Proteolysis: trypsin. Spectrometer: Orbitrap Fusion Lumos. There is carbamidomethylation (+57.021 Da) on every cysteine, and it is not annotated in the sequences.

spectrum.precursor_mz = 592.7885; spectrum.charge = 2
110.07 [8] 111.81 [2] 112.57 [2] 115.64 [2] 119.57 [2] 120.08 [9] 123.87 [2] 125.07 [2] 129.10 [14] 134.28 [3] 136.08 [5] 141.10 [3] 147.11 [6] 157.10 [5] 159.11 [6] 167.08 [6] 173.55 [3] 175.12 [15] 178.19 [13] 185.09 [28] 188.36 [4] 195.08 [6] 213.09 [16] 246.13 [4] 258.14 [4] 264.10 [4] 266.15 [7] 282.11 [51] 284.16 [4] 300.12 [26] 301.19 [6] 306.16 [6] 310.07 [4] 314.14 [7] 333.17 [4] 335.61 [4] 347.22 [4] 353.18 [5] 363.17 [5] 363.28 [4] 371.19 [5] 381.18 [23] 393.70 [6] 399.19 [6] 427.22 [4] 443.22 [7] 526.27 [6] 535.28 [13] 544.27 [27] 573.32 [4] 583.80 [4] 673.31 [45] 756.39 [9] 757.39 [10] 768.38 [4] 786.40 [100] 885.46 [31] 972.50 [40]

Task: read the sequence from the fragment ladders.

The precursor's neutral mass is 1183.562 Da, given m/z 592.7885 and charge 2+.

y ladder, starting at 19.018 for water plus a proton, read from the C-terminus:
y1 175.12: +156.10 = R
y2 306.16: +131.04 = M
y3 443.22: +137.06 = H
y4 544.27: +101.05 = T
y5 673.31: +129.04 = E
y6 786.40: +113.09 = L/I
y7 885.46: +99.06 = V
y8 972.50: +87.04 = S
MH+ minus the last y ion: 212.07 = perhaps D + P (order unknown)

Start at 1.007 (a proton) and follow the b series from the N-terminus:
b2 213.09: +212.08 = perhaps D + P (order unknown)
b3 300.12: +87.03 = S
b4 399.19: +99.07 = V

So far the sequence reads [212.08 Da]SVLETHMR, with masses in place of the unread parts. I and L are not distinguished.

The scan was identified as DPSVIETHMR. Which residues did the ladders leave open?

DP accounts for the 212.08 gap (calc. 212.080).
Peptide mass: 1183.566 Da (calculated).

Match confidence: secure
Matched peaks: 175.12 is y1; 306.16 is y2; 443.22 is y3; 544.27 is y4; 673.31 is y5; 786.40 is y6; 393.70 is y6++; 885.46 is y7; 972.50 is y8; 535.28 is y9++; 213.09 is b2; 300.12 is b3; 399.19 is b4; 768.38 is y6-H2O; 526.27 is y9-H2O++; 195.08 is b2-H2O; 282.11 is b3-H2O; 381.18 is b4-H2O; 185.09 is a2; 371.19 is a4; 266.15 is internal-PSV-H2O; 284.16 is internal-PSV; 110.07 is Imm-H